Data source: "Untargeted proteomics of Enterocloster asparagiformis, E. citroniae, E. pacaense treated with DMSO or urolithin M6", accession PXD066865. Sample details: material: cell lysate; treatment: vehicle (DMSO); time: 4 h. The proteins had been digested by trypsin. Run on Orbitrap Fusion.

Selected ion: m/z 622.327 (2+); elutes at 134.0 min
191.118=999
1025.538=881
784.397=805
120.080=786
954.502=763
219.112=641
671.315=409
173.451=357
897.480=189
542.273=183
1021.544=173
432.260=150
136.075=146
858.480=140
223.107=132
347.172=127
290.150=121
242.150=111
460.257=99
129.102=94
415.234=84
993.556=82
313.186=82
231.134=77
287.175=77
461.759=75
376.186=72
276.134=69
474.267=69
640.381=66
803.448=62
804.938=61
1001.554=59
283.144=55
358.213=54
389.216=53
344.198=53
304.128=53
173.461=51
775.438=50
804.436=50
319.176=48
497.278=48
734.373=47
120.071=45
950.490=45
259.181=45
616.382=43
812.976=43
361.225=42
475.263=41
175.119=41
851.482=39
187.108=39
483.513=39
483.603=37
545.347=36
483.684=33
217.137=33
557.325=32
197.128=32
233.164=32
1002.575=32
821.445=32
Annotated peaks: 120.080 Imm-F | 136.075 Imm-Y | 191.118 a2 | 219.112 b2 | 223.107 y2 | 242.150 int(AGL) | 276.134 int(FAG) | 290.150 b3 | 319.176 a4 | 347.172 b4 | 389.216 int(FAGL) | 432.260 a5 | 460.257 b5 | 542.273 y4 | 671.315 y5 | 784.397 y6 | 858.480 b8 | 897.480 y7 | 954.502 y8 | 993.556 a9 | 1021.544 b9 | 1025.538 y9
What it could be:
  AFAGLLERYFG (0.99)
Molecular formula: C60H86N14O15 | Calculated monoisotopic mass: 1242.6397 Da | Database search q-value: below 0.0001 | Measured neutral mass: 1242.639 Da | Order not fixed by the main ion series: A1-F2, F10-G11